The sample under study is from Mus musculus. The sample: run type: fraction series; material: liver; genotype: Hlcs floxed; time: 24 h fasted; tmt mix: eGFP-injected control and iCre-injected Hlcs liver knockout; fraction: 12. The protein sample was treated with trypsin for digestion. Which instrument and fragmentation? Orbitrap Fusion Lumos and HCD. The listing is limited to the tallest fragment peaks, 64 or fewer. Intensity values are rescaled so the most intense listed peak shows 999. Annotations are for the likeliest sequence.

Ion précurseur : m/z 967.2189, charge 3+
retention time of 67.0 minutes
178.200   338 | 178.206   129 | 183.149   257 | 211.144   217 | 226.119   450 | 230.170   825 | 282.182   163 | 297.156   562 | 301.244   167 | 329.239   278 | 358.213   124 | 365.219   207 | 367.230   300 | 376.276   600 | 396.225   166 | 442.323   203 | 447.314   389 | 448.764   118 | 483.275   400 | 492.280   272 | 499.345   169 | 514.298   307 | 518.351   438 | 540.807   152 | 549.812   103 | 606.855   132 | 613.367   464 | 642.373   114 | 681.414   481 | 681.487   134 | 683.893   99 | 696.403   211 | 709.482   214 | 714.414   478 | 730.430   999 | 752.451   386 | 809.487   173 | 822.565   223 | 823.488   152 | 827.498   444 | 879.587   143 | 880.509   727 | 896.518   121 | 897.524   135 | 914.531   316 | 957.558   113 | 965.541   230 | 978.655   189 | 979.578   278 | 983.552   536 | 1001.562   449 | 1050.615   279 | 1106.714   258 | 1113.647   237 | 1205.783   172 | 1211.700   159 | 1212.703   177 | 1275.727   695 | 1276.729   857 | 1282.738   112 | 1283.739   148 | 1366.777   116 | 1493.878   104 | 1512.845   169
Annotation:
183.149  int. PL-CO
211.144  int. PL
226.119  int. PQ
230.170  whole tag
282.182  int. PLA
297.156  int. PQA
367.230  b1
376.276  y1
396.225  int. PQAV
447.314  y2
448.764  b6-H2O 2+
492.280  b7-H2O 2+
514.298  b2
518.351  y3
540.807  b8-H2O 2+
549.812  b8 2+
613.367  b3
681.414  y4
696.403  b4-H2O
714.414  b4
752.451  y5
809.487  b5-H2O
823.488  y6
827.498  b5
880.509  y7
896.518  b6-H2O
897.524  b6-H2O iso1
914.531  b6
979.578  y8
983.552  b7-H2O
1001.562  b7
1050.615  y9
1211.700  b9
1212.703  b9 iso1
1275.727  y11
1276.729  y11 iso1
1282.738  b10
1283.739  b10 iso1
Best hit: [TMT6plex]-HFVTISSPLATQIPQAVGAAYAAK[TMT6plex] [near certain]
Elemental formula: C128[13C]8H217N31[15N]2O36
Calculated monoisotopic mass: 2898.6373 Da
Intensity explained: 70%
Backbone bonds with an ion: 20 of 23
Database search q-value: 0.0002
Protein's organism: Mus musculus
Measured neutral mass: 2898.635 Da
Order taken from the database: T11-I13, P14-Q15
Probable co-eluting peptide: [TMT6plex]-VLGPLIGVQVPQEK[TMT6plex], 2+, precursor 968.11. Ions: b2 442.323, b3 499.345, b5 709.482, y4 730.430, b6 822.565, b7 879.587, y6 957.558, b8 978.655, b9 1106.714, y8 1113.647, b10 1205.783